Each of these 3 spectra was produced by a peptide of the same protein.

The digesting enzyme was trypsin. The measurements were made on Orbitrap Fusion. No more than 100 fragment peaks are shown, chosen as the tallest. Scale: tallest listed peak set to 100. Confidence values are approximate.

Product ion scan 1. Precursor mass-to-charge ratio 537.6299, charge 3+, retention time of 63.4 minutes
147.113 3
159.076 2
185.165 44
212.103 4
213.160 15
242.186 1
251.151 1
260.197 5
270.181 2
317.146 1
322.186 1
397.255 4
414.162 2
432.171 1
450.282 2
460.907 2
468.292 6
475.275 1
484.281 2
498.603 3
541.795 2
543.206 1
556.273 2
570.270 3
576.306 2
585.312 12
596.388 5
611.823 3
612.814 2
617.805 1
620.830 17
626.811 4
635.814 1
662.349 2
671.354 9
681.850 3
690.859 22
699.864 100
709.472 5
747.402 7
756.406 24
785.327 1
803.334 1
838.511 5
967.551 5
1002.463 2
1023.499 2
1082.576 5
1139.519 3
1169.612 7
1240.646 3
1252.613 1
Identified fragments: 147.113: y_1+ +K; 260.197: y_2+ +L; 397.255: y_3+ +H; 468.292: y_4+ +A; 596.388: y_5+ +K; 709.472: y_6+ +L; 838.511: y_7+ +E; 967.551: y_8+ +E; 484.281: y_8++; 1082.576: y_9+ +D; 541.795: y_9++; 1169.612: y_10+ +S; 585.312: y_10++; 1240.646: y_11+ +A; 620.830: y_11++; 671.354: y_12++ +T; 699.864: y_13++ +G; 756.406: y_14++ +L; 213.160: b_2+ +VL; 270.181: b_3+ +G; 450.282: y_4-H2O+; 475.275: y_8-H2O++; 576.306: y_10-H2O++; 611.823: y_11-H2O++; 662.349: y_12-H2O++; 690.859: y_13-H2O++; 747.402: y_14-H2O++; 185.165: a_2+; 242.186: a_3+; 159.076: internal GT; 251.151: internal HL; 317.146: internal GTAS; 322.186: internal AHL
Rank 1: VLGTASDEELKAHLK [confident]

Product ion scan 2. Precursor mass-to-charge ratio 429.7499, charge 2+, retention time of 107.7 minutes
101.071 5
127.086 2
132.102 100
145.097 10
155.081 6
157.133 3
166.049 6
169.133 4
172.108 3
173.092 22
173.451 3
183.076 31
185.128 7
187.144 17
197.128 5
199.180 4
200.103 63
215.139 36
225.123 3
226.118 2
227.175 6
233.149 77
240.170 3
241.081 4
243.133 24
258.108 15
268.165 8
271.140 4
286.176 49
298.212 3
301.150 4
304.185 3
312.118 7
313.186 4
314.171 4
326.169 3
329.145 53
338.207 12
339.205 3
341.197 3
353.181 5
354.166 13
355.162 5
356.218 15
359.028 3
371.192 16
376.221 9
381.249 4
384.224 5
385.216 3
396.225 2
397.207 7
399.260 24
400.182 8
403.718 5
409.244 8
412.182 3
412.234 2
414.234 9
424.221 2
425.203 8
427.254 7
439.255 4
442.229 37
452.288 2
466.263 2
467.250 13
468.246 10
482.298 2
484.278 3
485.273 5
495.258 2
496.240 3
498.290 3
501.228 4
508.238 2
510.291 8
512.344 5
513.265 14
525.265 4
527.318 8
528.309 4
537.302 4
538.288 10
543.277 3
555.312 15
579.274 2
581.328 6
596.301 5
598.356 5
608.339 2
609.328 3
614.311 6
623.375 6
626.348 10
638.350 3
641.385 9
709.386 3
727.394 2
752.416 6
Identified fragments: 132.102: y_1+ +I; 233.149: y_2+ +T; 304.185: y_3+ +A; 200.103: b_2+ +AQ; 329.145: b_3+ +E; 442.229: b_4+ +I; 555.312: b_5+ +L; 626.348: b_6+ +A; 727.394: b_7+ +T; 215.139: y_2-H2O+; 286.176: y_3-H2O+; 399.260: y_4-H2O+; 512.344: y_5-H2O+; 641.385: y_6-H2O+; 183.076: b_2-NH3+; 312.118: b_3-NH3+; 424.221: b_4-H2O+; 425.203: b_4-NH3+; 537.302: b_5-H2O+; 538.288: b_5-NH3+; 608.339: b_6-H2O+; 609.328: b_6-NH3+; 709.386: b_7-H2O+; 172.108: a_2+; 301.150: a_3+; 414.234: a_4+; 527.318: a_5+; 598.356: a_6+; 145.097: internal AT-CO; 155.081: internal AT-H2O; 157.133: internal LA-CO; 173.092: internal AT; 185.128: internal LA; 199.180: internal IL-CO; 225.123: internal EI-H2O; 227.175: internal IL; 243.133: internal EI; 258.108: internal QE; 298.212: internal ILA; 338.207: internal EIL-H2O; 353.181: internal QEI-H2O; 356.218: internal EIL; 371.192: internal QEI; 427.254: internal EILA; 484.278: internal QEIL; 101.071: imm. Q
Rank 1: AQEILATI [confident]

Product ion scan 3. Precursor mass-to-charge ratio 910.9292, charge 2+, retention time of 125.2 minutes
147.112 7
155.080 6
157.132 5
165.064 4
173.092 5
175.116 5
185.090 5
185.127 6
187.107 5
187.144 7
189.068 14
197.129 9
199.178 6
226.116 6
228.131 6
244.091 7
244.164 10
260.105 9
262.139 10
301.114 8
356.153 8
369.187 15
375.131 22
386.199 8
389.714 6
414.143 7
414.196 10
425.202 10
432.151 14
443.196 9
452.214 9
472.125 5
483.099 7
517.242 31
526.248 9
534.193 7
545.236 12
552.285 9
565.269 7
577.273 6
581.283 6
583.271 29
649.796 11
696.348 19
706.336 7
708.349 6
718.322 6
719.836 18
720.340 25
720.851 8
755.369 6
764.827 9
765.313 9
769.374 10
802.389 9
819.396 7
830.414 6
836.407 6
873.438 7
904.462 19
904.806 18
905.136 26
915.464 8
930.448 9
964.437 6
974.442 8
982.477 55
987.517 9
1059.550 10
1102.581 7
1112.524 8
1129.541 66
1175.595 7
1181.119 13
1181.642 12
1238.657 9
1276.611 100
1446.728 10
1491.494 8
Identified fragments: 147.112: y_1+ +K; 262.139: y_2+ +D; 425.202: y_3+ +Y; 526.248: y_4+ +T; 583.271: y_5+ +G; 696.348: y_6+ +L; 982.477: y_9+ +ASQ; 1129.541: y_10+ +F; 565.269: y_10++; 1276.611: y_11+ +F; 1446.728: y_13+ +GI; 189.068: b_2+ +MG; 260.105: b_3+ +A; 375.131: b_4+ +D; 432.151: b_5+ +G; 545.236: b_6+ +I; 1112.524: y_10-NH3+; 836.407: y_16-H2O++; 414.143: b_5-H2O+; 517.242: a_6+; 244.091: internal GAD; 301.114: internal GADG; 386.199: internal SQLG
Rank 1: MGADGIFFASQLGTYDK [confident]

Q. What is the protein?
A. Uroporphyrinogen decarboxylase (ABID13_002836, A0A3E2VSA2, Enterocloster citroniae).

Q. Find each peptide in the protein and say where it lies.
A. MGADGIFFASQLGTYDK (184-200), VLGTASDEELKAHLK (280-294), AQEILATI (325-332).

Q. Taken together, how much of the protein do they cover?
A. 12% of the sequence (40 out of 332 residues).